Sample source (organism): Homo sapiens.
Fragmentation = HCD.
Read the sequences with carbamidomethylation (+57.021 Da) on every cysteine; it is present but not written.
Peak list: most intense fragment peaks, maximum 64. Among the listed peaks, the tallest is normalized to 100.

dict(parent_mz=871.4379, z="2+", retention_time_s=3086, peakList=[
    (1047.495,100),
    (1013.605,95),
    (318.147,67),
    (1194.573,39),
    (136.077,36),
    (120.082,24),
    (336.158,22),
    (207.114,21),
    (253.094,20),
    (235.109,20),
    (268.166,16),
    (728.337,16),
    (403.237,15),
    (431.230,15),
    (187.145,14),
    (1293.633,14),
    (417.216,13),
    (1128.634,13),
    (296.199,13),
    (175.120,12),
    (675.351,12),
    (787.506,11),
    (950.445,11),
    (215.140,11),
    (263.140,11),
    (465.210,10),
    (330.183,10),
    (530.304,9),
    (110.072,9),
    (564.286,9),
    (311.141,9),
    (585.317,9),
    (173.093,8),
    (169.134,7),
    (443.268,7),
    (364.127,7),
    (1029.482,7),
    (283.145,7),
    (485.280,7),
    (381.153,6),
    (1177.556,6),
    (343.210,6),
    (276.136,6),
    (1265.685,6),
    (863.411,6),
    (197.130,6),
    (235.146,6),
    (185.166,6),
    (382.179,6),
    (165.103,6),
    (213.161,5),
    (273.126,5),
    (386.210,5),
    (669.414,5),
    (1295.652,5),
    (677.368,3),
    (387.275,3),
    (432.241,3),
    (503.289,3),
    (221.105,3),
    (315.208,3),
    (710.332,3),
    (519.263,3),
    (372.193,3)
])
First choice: YATIVFPSGMGTSSPAR [0.99]
Formula: C77H120N20O24S; Monoisotopic mass: 1740.8505 Da; Precursor mass error: +6.2 ppm; Intensity explained: 54%; Source protein: Programmed cell death protein 1 (PDCD1, Q15116); Residues: 248-264; Organism: Homo sapiens; Measured neutral mass: 1740.861 Da; Residues whose order the peaks leave open: Y1-A2, G9-M10, G11-S14, P15-A16
Fragment annotation: [(120.082, "imm F"), (136.077, "imm Y"), (173.093, "internal-AT"), (175.120, "y1"), (185.166, "internal-IV-CO"), (187.145, "internal-TI-CO"), (197.130, "internal-TI-H2O"), (207.114, "a2"), (213.161, "internal-IV"), (215.140, "internal-TI"), (235.109, "b2"), (318.147, "b3-H2O"), (336.158, "b3"), (343.210, "y3"), (431.230, "b4-H2O"), (530.304, "b5-H2O"), (675.351, "y7"), (677.368, "b6-H2O"), (863.411, "y9"), (950.445, "y10"), (1029.482, "y11-H2O"), (1047.495, "y11"), (1194.573, "y12"), (1293.633, "y13")]